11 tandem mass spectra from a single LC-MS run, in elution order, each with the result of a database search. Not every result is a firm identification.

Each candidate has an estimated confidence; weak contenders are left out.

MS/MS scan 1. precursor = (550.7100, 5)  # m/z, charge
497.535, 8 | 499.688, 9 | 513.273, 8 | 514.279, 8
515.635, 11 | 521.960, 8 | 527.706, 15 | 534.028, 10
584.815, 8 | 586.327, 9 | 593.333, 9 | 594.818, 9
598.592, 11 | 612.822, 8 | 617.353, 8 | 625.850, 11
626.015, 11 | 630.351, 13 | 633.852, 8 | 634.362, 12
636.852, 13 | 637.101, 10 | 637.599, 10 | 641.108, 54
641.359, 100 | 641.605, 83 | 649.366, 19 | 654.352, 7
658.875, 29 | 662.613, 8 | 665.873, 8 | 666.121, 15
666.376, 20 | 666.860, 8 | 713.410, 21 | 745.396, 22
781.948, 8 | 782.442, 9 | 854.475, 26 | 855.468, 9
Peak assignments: 745.396 (y7), 649.366 (b11^2), 713.410 (b12^2), 781.948 (b13^2), 593.333 (b15^3), 854.475 (b22^3), 654.352 (y12-NH3^2)
Candidate sequences: {"VAKQRIRMANEKHSKNITQRGNVA": "90%"}
Modified residues: none; Chemical formula: C114H201N43O34S; Bond coverage: 6 of 23; Neutral mass: 2748.514 Da

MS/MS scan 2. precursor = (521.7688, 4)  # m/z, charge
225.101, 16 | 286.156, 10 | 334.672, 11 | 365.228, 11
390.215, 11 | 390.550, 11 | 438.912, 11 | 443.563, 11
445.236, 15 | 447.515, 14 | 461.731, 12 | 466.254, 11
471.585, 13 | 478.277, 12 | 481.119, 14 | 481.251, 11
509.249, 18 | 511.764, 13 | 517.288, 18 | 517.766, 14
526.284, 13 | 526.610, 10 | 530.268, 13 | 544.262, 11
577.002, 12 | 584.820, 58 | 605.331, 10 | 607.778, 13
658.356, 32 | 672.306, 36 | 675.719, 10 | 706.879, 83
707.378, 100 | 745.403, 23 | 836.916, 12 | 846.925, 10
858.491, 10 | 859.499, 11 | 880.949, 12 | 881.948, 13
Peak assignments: 584.820 (y9^2), 390.215 (y9^3), 658.356 (y10^2), 706.879 (y11^2), 471.585 (y11^3), 880.949 (y14^2), 225.101 (b2), 509.249 (b5), 672.306 (b6), 836.916 (y13-NH3^2), 481.251 (a5), 390.550 (y9^3+i), 707.378 (y11^2+i)
Candidate sequences: {"SHVANYPFHERPPTYLR": "90%"}
Modified residues: none; Chemical formula: C96H138N28O25; Bond coverage: 6 of 16; Neutral mass: 2083.046 Da

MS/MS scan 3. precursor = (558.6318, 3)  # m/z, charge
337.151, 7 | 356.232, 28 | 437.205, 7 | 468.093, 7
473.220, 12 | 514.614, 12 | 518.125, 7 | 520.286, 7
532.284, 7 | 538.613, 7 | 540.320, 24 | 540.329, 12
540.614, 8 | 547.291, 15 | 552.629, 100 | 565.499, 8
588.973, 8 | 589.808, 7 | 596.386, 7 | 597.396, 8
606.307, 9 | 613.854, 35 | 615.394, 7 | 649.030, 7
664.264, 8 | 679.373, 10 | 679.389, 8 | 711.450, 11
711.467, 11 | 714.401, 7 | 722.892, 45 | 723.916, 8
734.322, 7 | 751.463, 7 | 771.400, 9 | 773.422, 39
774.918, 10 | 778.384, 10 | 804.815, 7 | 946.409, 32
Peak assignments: 711.450 (y6), 356.232 (y6^2), 540.320 (y9^2), 613.854 (y10^2), 679.373 (y11^2), 722.892 (y12^2), 773.422 (y13^2), 596.386 (y5-H2O), 946.409 (b8-NH3), 473.220 (b8-H2O^2), 771.400 (b13-NH3^2), 552.629 (prec-H2O^3)
Candidate sequences: {"QTSMFPRDPKRLTP": "90%"}
Modified residues: none; Chemical formula: C73H120N22O21S; Bond coverage: 6 of 13; Neutral mass: 1672.874 Da

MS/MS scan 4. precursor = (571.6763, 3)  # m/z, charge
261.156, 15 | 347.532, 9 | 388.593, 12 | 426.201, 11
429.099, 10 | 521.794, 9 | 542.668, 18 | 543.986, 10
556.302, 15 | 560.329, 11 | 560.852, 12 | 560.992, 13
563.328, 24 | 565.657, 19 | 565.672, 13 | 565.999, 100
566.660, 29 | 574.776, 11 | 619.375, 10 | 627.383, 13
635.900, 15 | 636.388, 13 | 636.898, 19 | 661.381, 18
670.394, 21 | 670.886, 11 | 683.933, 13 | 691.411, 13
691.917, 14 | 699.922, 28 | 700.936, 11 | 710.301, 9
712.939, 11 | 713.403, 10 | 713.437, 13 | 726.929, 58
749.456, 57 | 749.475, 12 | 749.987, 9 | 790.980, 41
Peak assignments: 261.156 (y2), 635.900 (y11^2), 699.922 (y12^2), 749.456 (y13^2), 556.302 (b5), 563.328 (b10^2), 670.394 (b12^2), 726.929 (b13^2), 790.980 (b14^2), 627.383 (y11-NH3^2), 691.411 (y12-NH3^2), 426.201 (b4-NH3), 661.381 (b12-H2O^2), 565.672 (prec-H2O^3), 565.999 (prec-NH3^3), 691.917 (y12-NH3^2+i)
Candidate sequences: {"SQVQLKGRDLLTLKN": "99%"}
Modified residues: none; Chemical formula: C74H133N23O23; Bond coverage: 8 of 14; Neutral mass: 1712.007 Da

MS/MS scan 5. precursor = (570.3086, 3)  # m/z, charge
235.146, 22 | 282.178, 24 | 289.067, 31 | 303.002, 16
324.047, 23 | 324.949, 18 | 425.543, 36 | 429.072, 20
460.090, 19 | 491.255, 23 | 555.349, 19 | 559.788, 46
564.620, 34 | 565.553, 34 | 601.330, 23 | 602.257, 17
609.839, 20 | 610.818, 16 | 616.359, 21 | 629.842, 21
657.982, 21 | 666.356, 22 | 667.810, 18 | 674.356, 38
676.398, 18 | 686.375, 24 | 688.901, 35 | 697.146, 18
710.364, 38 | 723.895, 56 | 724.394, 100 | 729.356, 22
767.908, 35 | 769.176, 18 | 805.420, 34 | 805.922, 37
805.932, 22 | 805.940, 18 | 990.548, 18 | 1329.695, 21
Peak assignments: 990.548 (y7), 609.839 (y9^2), 674.356 (y10^2), 723.895 (y11^2), 805.420 (y12^2), 491.255 (b4), 601.330 (y9-NH3^2), 1329.695 (y10-H2O), 235.146 (a2), 805.922 (y12^2+i)
Candidate sequences: {"VYVEEVPWKRFEK": "90%"}
Modified residues: none; Chemical formula: C82H121N19O21; Bond coverage: 5 of 12; Neutral mass: 1707.904 Da

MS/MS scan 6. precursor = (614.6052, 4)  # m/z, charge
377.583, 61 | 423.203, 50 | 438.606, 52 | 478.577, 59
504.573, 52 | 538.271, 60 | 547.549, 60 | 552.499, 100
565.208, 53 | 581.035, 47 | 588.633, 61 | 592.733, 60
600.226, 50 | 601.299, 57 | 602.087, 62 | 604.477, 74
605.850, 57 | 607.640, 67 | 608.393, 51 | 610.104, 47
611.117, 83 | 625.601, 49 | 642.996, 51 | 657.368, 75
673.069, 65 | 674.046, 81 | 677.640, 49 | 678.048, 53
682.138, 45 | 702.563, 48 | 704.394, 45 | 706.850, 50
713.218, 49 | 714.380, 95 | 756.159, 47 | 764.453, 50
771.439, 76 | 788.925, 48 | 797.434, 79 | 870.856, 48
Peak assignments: 704.394 (b12-H2O^2), 610.104 (prec-H2O^4)
Candidate sequences: {"HRFPLEKAVEAFETAKKGVGLK": "50%", "SRDGRLRSRGGAPLPILVMALYG": "10%", "something else": "40%"}
Neutral mass: 2454.392 Da

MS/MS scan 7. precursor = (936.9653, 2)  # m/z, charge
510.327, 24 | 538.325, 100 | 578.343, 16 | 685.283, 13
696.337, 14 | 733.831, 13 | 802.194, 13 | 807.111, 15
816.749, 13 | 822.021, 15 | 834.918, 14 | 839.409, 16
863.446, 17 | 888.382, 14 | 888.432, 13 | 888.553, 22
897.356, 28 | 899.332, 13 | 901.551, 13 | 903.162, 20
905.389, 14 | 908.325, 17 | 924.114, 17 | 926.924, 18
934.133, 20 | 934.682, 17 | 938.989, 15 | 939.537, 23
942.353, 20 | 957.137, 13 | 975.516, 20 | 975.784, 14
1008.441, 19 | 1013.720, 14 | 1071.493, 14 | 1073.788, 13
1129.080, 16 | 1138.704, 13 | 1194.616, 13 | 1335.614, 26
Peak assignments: 685.283 (y6), 897.356 (y8), 1335.614 (y12), 538.325 (b5), 863.446 (b16^2)
Candidate sequences: {"VPIVEPEVLPDGDHDLE": "90%"}
Modified residues: none; Chemical formula: C83H129N19O30; Bond coverage: 4 of 16; Neutral mass: 1871.916 Da

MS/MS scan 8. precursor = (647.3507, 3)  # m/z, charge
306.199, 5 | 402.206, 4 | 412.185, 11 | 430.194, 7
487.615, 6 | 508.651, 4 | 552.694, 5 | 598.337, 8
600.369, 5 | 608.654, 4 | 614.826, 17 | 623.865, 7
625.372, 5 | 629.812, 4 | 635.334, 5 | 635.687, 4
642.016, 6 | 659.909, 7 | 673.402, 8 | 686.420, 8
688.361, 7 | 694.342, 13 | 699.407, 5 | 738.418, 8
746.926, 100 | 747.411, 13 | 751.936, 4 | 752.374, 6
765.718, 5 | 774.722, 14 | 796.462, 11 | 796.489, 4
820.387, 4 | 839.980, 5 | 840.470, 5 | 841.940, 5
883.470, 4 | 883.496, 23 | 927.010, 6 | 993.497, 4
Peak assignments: 694.342 (y6), 598.337 (y10^2), 746.926 (y13^2), 796.462 (y14^2), 839.980 (y15^2), 883.496 (y16^2), 927.010 (y17^2), 623.865 (b12^2), 738.418 (y13-NH3^2), 430.194 (b5-H2O)
Candidate sequences: {"SSSSVPTVKLFIDGKFVE": "90%"}
Modified residues: none; Chemical formula: C89H142N20O28; Bond coverage: 7 of 17; Neutral mass: 1939.030 Da

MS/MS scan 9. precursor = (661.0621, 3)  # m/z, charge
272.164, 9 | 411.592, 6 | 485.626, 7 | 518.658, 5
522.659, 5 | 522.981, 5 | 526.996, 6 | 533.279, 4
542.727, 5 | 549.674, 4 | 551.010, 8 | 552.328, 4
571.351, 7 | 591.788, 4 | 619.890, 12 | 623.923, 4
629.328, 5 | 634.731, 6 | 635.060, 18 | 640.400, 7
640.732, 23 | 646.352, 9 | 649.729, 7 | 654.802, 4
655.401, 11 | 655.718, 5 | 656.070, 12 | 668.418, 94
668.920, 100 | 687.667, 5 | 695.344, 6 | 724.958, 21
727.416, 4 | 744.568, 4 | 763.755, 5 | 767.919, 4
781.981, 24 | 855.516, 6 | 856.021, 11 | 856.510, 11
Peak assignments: 619.890 (y10^2), 668.418 (y11^2), 724.958 (y12^2), 781.981 (y13^2), 272.164 (b3), 533.279 (b5), 646.352 (b6), 855.516 (b15^2), 629.328 (b6-NH3), 668.920 (y11^2+i), 856.021 (b15^2+i)
Candidate sequences: {"TGLFNLPPPYKLRLVPR": "90%"}
Modified residues: none; Chemical formula: C95H153N25O21; Bond coverage: 6 of 16; Neutral mass: 1980.164 Da

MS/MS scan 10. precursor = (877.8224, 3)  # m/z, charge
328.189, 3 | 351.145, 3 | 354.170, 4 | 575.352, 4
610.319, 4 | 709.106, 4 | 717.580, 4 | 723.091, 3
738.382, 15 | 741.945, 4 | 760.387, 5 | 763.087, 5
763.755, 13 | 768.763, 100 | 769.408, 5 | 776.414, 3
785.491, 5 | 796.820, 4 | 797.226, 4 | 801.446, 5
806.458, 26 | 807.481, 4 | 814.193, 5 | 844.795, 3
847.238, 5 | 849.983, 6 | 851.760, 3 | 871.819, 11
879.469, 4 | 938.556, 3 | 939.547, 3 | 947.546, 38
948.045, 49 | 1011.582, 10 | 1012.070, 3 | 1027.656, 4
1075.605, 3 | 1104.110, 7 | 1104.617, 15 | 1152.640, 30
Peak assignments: 575.352 (y5), 785.491 (y7), 947.546 (y17^2), 1011.582 (y18^2), 1075.605 (y19^2), 1104.110 (y20^2), 1152.640 (y21^2), 768.763 (y21^3), 806.458 (y22^3), 844.795 (y23^3), 328.189 (b3), 610.319 (b6), 738.382 (b7), 938.556 (y17-H2O^2), 871.819 (prec-H2O^3), 948.045 (y17^2+i), 1104.617 (y20^2+i)
Candidate sequences: {"VDLPGQQPVSEQAQQKLPLPALFK": "90%"}
Modified residues: none; Chemical formula: C120H195N31O35; Bond coverage: 9 of 23; Neutral mass: 2630.445 Da

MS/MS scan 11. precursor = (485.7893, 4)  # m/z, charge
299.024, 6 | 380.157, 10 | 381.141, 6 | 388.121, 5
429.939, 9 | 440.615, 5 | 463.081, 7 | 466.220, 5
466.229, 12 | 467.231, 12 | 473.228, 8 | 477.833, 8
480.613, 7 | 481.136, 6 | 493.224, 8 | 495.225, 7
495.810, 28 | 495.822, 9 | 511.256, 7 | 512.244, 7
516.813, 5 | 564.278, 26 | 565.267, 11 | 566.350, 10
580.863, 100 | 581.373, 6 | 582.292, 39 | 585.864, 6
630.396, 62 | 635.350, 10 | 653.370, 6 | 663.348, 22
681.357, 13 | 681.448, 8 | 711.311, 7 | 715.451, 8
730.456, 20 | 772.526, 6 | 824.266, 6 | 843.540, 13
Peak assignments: 730.456 (y6), 843.540 (y7), 495.810 (y8^2), 580.863 (y10^2), 630.396 (y11^2), 715.451 (y13^2), 511.256 (b5), 582.292 (b6), 681.357 (b7), 380.157 (b4-H2O), 381.141 (b4-NH3), 564.278 (b6-H2O), 565.267 (b6-NH3), 663.348 (b7-H2O)
Candidate sequences: {"QPDGIAVVGIFLKIGREK": "90%"}
Modified residues: none; Chemical formula: C89H150N24O24; Bond coverage: 7 of 17; Neutral mass: 1939.128 Da

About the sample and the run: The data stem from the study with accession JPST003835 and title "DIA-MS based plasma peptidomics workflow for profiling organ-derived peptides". Organism of origin: Mus musculus. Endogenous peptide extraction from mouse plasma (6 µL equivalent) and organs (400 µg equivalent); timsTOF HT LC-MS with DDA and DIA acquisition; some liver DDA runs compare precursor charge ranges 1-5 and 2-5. Sample conditions: material: liver; extract: endogenous peptide extract. The peptides were measured without protease digestion. Spectra were acquired on timsTOF HT.